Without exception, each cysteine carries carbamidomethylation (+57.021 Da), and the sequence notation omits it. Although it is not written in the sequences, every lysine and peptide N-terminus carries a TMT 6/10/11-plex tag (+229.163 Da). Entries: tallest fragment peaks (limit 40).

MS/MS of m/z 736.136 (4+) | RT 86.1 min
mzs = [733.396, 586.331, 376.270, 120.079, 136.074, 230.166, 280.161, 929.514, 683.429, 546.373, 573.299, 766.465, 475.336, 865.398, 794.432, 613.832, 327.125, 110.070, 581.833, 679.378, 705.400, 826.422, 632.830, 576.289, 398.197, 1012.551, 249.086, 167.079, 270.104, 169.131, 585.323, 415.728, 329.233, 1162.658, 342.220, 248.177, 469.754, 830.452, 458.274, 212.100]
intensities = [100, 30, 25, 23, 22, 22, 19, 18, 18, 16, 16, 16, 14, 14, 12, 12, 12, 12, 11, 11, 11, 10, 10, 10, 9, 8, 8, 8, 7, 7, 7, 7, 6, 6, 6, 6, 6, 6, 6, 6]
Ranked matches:
1. VEGAFPVTM[+15.9949]LPGDGVGPELM[+15.9949]HAVK - 0.99
Elemental formula: C126[13C]8H215N29[15N]2O38S2; Calculated monoisotopic mass: 2940.5495 Da; Matched intensity: 71%; Backbone bonds with an ion: 13 of 23; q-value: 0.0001; Species: Mus musculus; Precursor neutral mass: 2940.515 Da
Peak labels: imm. H (110.070), imm. F (120.079), tag ion (230.166), int(TM[+15.9949]) (249.086), int(PGD) (270.104), int(PGDG) (327.125), b1 (329.233), y4^2 (342.220), y1 (376.270), b2 (458.274), y2 (475.336), y3 (546.373), y9-CH4SO^2 (581.833), y8^2 (585.323), b4 (586.331), y9^2 (613.832), y4 (683.429), a5 (705.400), b5 (733.396), y5-CH4SO (766.465), y14^2 (826.422), b6 (830.452), b7 (929.514), b8-H2O (1012.551), y9-CH4SO (1162.658)

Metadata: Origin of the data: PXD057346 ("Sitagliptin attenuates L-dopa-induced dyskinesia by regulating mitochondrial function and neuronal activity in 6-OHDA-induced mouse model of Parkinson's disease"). The biological source of the sample is Mus musculus. Sample details: run type: fraction series; material: striatum; mixed conditions: vehicle + L-dopa and sitagliptin + L-dopa; fraction: fraction 01. Proteolysis: trypsin. Instrument: Orbitrap Exploris 240, HCD.